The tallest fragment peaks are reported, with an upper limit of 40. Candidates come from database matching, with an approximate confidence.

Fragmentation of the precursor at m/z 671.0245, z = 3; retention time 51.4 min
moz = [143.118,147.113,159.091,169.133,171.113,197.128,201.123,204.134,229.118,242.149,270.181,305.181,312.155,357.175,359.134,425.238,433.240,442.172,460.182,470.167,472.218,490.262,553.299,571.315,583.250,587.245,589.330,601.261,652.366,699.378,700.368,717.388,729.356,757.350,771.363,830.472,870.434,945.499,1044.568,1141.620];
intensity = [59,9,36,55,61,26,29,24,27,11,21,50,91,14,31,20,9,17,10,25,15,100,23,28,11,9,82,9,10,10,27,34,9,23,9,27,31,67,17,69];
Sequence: AVVEN[+0.9840]GWLPVDLQVGQTGK
Confidence: probable, 95%
PTMs: deamidation on N5
Chemical formula: C90H143N23O29
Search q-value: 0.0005
Observed mass: 2010.052 Da
Order not fixed by the main ion series: A1-V2, E4-W7
Labelled peaks:
y1 +K	147.11
y2 +G	204.13
y3 +T	305.18
y4 +Q	433.24
y5 +G	490.26
y6 +V	589.33
y7 +Q	717.39
y8 +L	830.47
y9 +D	945.50
y10 +V	1044.57
y11 +P	1141.62
y11^2+	571.32
b2 +AV	171.11
b3 +V	270.18
b7	757.35
b8 +L	870.43
y7-H2O	699.38
y7-NH3	700.37
a2	143.12
a7	729.36
int PV-CO	169.13
int PV	197.13
int VE-CO	201.12
int VE	229.12
int LQ	242.15
int PVD	312.16
int DLQ	357.18
int N[+0.9840]GW	359.13
int LPVD	425.24
int N[+0.9840]GWL	472.22
int PVDLQ	553.30
int PVDLQV	652.37
imm. W	159.09

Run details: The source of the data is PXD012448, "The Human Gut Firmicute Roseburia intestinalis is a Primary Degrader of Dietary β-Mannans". Sampled organism(s): Roseburia intestinalis L1-82. The sample: strain: L1-82; genome: PRJNA30005; medium: YCFA with 0.5% glucose; time: mid-exponential phase. The digest was prepared with trypsin. The fragmentation method was HCD, and the measurements were made on Q Exactive.